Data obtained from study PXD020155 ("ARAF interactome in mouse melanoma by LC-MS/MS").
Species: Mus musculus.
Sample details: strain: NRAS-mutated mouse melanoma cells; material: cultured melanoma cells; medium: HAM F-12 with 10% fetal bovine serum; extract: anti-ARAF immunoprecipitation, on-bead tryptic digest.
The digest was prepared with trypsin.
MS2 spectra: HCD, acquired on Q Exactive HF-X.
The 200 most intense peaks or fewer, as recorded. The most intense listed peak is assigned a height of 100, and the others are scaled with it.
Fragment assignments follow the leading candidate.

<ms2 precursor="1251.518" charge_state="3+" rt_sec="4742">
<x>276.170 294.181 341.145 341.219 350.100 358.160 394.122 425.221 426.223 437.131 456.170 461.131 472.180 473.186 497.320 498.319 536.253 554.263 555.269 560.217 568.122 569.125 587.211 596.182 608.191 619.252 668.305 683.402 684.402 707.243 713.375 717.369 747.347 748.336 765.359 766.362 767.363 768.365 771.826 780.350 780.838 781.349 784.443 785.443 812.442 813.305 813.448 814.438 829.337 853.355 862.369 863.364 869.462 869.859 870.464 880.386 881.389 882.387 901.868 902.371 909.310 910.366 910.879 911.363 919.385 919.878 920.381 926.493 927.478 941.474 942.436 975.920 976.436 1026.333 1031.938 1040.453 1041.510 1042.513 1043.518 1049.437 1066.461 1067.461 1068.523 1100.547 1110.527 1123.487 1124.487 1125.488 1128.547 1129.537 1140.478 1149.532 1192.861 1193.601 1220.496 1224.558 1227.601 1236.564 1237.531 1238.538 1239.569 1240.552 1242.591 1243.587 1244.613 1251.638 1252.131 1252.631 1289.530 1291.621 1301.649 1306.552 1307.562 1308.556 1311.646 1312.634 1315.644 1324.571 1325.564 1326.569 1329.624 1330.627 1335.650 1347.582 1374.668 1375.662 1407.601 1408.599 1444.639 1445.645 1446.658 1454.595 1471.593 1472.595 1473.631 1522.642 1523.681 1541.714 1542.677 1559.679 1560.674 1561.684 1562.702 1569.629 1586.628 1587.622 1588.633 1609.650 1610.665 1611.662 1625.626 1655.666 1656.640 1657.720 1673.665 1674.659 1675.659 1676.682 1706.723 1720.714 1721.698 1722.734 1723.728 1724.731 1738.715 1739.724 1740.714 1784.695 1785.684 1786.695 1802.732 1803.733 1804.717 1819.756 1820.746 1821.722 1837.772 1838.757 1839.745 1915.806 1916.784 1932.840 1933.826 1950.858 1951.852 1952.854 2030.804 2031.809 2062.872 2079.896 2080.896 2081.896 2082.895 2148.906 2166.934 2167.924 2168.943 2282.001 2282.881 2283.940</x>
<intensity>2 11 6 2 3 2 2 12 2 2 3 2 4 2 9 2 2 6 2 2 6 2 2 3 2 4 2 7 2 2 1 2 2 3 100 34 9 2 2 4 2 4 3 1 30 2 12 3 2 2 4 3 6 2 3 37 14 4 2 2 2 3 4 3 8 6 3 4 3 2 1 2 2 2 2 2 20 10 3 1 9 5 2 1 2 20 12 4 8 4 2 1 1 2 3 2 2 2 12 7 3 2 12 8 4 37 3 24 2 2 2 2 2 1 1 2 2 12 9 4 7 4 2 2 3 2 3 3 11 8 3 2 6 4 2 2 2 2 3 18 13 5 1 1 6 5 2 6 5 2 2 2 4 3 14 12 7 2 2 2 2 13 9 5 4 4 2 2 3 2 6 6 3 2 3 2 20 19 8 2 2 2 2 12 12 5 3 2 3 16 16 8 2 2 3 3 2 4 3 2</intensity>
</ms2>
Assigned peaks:
ion	m/z
y2	294.181
y3	425.221
y4	554.263
y5	668.305
y6	765.359
y7	880.386
y8	1066.461
y9	1123.487
y10	1237.531
y11	1324.571
y12	1471.593
y13	1586.628
y14	1673.665
y15	1802.732
y15²⁺	901.868
y16	1915.806
y17	2030.804
b3	341.219
b4	497.320
b5	683.402
b6	812.442
b7	869.462
b8	926.493
b9	1041.510
b10	1128.547
b11	1242.591
b12	1329.624
b13	1444.639
b14	1559.679
b14²⁺	780.350
b15	1722.734
b16	1837.772
b16²⁺	919.385
b17	1950.858
b17²⁺	975.920
b18	2079.896
b18²⁺	1040.453
b19	2166.934
y2-H2O	276.170
y4-H2O	536.253
y6-H2O	747.347
y6-NH3	748.336
y7-H2O	862.369
y8-NH3	1049.437
y10-NH3	1220.496
y11-H2O	1306.552
y12-CH4SO	1407.601
y12-NH3	1454.595
y13-NH3	1569.629
y14-CH4SO	1609.650
y14-H2O	1655.666
y14-NH3	1656.640
y15-H2O	1784.695
y15-NH3	1785.684
y15-CH4SO²⁺	869.859
b10-H2O	1110.527
b11-H2O	1224.558
b14-NH3	1542.677
b14-NH3²⁺	771.826
b15-NH3²⁺	853.355
b16-H2O	1819.756
b16-NH3	1820.746
b16-H2O²⁺	910.366
b16-NH3²⁺	910.879
b17-H2O	1932.840
b18-NH3	2062.872
b18-NH3²⁺	1031.938
b19-H2O	2148.906
b30-NH3²⁺	1721.698
a6	784.443
a10	1100.547
int. PNE	341.145
int. SDM(+15.99)	350.100
int. DLE	358.160
int. DDY	394.122
int. SDM(+15.99)S	437.131
int. DPNE	456.170
int. PNEMF	619.252
y3+i	426.223
b4+i	498.319
y4+i	555.269
b5+i	684.402
y6+i	766.362
y6+2i	767.363
y6+3i	768.365
a6+i	785.443
b6+i	813.448
b7+i	870.464
y7+i	881.389
y7+2i	882.387
y15²⁺+i	902.371
b16²⁺+i	919.878
b16²⁺+2i	920.381
b9+i	1042.513
b9+2i	1043.518
y8+i	1067.461
y9+i	1124.487
y9+2i	1125.488
y10+i	1238.538
b11+i	1243.587
y11-H2O+i	1307.562
y11-H2O+2i	1308.556
y11+i	1325.564
y11+2i	1326.569
b12+i	1330.627
y12-CH4SO+i	1408.599
b13+i	1445.645
b13+2i	1446.658
y12+i	1472.595
b14+i	1560.674
b14+2i	1561.684
y13+i	1587.622
y13+2i	1588.633
y14-CH4SO+i	1610.665
y14-CH4SO+2i	1611.662
y14+i	1674.659
y14+2i	1675.659
b15+i	1723.728
b15+2i	1724.731
y15-NH3+i	1786.695
y15+i	1803.733
b17+i	1951.852
b17+2i	1952.854
y17+i	2031.809
b18+i	2080.896
b18+2i	2081.896
b18+3i	2082.895
b19+i	2167.924
b19+2i	2168.943
Top hit: VLQRWEGGDSNSDDYDLESDM(+15.99)SNGWDPNEMFK
Confidence: high
Calculated monoisotopic mass: 3751.5315 Da
Explained intensity: 79%
Taxon: Mus musculus
Order not fixed by the main ion series: V1-Q3, F31-K32